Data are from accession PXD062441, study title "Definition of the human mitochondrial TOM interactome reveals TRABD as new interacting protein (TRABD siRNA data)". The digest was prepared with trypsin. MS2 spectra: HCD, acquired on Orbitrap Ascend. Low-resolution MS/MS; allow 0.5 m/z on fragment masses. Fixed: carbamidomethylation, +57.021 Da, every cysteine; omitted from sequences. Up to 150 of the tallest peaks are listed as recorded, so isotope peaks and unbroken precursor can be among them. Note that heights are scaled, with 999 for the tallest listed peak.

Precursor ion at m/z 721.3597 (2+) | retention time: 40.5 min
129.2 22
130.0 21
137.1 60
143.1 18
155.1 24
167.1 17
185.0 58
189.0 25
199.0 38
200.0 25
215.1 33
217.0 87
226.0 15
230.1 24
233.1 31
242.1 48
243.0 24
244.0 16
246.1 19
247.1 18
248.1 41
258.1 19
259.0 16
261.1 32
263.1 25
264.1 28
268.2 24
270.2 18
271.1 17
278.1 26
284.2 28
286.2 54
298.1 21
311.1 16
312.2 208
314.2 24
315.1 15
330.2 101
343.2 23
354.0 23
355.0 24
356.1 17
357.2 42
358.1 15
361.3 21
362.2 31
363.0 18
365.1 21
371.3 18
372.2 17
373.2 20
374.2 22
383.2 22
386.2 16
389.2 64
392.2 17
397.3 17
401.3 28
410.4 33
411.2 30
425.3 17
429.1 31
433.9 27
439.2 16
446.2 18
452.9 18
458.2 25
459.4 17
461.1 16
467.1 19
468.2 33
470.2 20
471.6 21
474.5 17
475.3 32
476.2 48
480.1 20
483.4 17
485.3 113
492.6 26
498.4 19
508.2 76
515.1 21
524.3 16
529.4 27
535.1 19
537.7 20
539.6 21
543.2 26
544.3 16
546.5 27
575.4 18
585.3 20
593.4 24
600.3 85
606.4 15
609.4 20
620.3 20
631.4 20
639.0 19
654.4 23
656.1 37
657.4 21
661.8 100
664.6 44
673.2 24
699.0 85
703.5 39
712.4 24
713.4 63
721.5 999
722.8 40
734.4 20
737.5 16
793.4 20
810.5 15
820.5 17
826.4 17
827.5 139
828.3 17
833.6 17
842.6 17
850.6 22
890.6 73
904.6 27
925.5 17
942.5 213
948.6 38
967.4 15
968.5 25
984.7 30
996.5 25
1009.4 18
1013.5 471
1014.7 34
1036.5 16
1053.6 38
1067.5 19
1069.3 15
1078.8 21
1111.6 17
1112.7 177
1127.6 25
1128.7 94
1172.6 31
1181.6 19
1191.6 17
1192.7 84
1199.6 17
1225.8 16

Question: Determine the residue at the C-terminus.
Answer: Arginine (R)

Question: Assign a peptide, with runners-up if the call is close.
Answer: DTLVADNLDQATR[Label:13C(6)15N(4)]
Confidence in the match: 99%

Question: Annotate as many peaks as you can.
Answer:
m/z 185.0: y(1)
m/z 286.2: y(2)
m/z 357.2: y(3)
m/z 485.3: y(4)
m/z 600.3: y(5)
m/z 713.4: y(6)
m/z 827.5: y(7)
m/z 942.5: y(8)
m/z 1013.5: y(9)
m/z 1112.7: y(10)
m/z 217.0: b(2)
m/z 330.2: b(3)
m/z 167.1: y(1)-18
m/z 268.2: y(2)-18
m/z 996.5: y(9)-17
m/z 199.0: b(2)-18
m/z 312.2: b(3)-18
m/z 1067.5: b(10)-18
m/z 401.3: a(4)
m/z 1014.7: y(9) iso1

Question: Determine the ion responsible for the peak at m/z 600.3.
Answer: You are looking at y(5) at m/z 600.3, which corresponds to the last 5 residues (DQATR), charge 1+.

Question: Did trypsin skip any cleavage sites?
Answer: No site was missed.